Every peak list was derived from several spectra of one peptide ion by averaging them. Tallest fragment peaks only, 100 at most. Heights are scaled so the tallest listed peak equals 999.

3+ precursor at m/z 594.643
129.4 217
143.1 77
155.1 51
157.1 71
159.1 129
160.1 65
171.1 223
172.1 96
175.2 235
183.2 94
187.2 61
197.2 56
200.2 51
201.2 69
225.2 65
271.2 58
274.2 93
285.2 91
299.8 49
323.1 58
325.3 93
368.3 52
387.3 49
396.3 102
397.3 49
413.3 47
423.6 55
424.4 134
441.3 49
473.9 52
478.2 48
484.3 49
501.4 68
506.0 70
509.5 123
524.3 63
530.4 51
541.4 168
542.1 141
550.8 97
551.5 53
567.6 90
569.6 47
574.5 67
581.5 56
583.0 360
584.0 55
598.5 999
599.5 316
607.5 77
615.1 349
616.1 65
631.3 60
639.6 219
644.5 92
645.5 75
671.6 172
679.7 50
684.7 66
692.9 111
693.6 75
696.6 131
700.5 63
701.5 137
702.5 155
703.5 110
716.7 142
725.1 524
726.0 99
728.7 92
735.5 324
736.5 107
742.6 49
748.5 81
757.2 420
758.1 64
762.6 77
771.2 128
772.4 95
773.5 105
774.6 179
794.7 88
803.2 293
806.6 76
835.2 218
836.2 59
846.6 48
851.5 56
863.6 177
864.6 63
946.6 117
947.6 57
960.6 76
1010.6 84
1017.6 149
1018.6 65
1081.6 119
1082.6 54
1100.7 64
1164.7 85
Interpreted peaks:
- a2, 143.1
- b2, 171.1
- y1, 175.2
- y2, 274.2
- y5^2, 299.8
- y6^2, 368.3
- y3, 387.3
- a5, 413.3
- b5-17, 424.4
- b5, 441.3
- y4, 501.4
- y8^2, 506.0
- y9^2, 541.4
- y5, 598.5
- y5 isotope, 599.5
- y10^2, 615.1
- y11^2, 671.6
- b7, 701.5
- y12^2, 728.7
- y6, 735.5
- y6 isotope, 736.5
- y13^2, 757.2
- y14^2, 806.6
- y15^2, 835.2
- y7-17, 846.6
- y7, 863.6
- y7 isotope, 864.6
- y8, 1010.6
- y9, 1081.6
- y9 isotope, 1082.6
Leading candidate: IGVGNLM(+15.99)AM(+15.99)QHPNIVR (prob. 0.99)
Bond coverage: 15 of 15
Residues the ladder does not order: none

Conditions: The material is from Zea mays. MS2 fragmentation method: HCD. Expect fragment mass errors of up to 0.5 m/z.